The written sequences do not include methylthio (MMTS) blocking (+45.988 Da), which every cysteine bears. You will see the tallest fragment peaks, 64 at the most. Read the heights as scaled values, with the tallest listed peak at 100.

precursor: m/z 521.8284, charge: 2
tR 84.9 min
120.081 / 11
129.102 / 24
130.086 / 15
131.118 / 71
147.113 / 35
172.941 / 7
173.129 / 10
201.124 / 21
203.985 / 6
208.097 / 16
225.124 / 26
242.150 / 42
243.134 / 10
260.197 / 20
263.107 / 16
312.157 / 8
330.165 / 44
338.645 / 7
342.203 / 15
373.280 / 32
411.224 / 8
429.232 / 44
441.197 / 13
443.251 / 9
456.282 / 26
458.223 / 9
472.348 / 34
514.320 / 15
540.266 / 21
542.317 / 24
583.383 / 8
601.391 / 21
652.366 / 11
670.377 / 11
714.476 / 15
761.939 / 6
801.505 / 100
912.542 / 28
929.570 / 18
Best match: IQSLEVLLK
Match probability: 0.99
Alternatives: nothing close
Mods: none | Share of listed intensity explained: 73% | Bond coverage: 8 of 8 | Neutral mass: 1041.642 Da
Identified fragments:
129.102: y1-H2O
130.086: y1-NH3
147.113: y1
173.129: internal-SL-CO
201.124: internal-SL
225.124: b2-NH3
242.150: b2
243.134: internal-LE
260.197: y2
312.157: b3-NH3
330.165: internal-SLE
342.203: internal-LEV
373.280: y3
429.232: internal-SLEV
456.282: y8-H2O++
458.223: internal-QSLE
472.348: y4
583.383: y5-H2O
601.391: y5
652.366: b6-H2O
670.377: b6
714.476: y6
801.505: y7
912.542: y8-NH3
929.570: y8

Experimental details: The sample was obtained from Marchantia polymorpha. The proteins were cleaved with trypsin. Which instrument and fragmentation? Orbitrap Exploris 480 and HCD.